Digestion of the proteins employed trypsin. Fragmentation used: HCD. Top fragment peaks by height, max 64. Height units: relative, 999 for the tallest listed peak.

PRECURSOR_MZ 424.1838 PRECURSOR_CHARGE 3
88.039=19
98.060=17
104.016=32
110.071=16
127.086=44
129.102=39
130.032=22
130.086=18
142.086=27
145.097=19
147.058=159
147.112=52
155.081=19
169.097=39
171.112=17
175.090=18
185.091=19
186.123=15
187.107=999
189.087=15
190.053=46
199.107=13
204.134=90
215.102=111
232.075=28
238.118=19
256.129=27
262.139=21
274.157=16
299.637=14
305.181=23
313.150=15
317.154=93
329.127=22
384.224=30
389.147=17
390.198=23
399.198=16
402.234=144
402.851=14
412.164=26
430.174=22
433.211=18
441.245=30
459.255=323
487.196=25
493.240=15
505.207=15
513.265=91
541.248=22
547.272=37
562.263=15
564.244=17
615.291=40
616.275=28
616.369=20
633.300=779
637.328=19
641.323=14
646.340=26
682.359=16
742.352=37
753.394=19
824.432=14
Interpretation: (ac)-M(ox)DTSHEIHDK
Estimated probability: 90%
PTMs: acetylation on the N-terminus and oxidation on M1 | Explained intensity: 8% | Backbone bonds with an ion: 6 of 9 | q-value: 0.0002 | Observed mass: 1269.530 Da
Marked peaks: 147.11 = y(1)+, 262.14 = y(2)+, 399.20 = y(3)+, 641.32 = y(5)+, 433.21 = y(7)++, 541.25 = y(9)++, 190.05 = b(1)+, 505.21 = b(8)++, 129.10 = y(1)-H2O+, 130.09 = y(1)-NH3+, 402.85 = p-CH4SO+++, 88.04 = imm. D, 110.07 = imm. H